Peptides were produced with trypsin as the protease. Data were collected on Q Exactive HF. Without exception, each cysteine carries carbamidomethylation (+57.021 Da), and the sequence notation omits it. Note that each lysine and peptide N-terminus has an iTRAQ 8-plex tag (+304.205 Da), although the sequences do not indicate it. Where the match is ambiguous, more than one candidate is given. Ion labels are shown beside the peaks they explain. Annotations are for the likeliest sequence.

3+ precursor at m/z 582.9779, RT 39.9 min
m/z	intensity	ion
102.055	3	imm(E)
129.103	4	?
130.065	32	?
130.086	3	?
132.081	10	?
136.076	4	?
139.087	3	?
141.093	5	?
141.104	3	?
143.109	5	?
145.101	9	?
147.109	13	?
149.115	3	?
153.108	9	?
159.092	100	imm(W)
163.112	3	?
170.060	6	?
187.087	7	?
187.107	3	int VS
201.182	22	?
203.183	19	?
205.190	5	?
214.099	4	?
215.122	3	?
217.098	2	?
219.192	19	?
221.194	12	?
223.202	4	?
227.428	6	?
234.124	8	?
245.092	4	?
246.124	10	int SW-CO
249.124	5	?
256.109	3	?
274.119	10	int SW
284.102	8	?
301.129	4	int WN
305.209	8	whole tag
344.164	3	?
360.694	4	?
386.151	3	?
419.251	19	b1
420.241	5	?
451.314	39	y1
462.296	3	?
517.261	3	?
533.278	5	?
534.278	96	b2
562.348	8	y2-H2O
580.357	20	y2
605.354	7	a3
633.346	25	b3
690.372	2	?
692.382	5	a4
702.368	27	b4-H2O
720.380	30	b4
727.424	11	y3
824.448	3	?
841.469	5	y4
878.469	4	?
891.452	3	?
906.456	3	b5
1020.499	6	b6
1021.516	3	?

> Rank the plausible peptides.
NDVSWNFEK (0.99)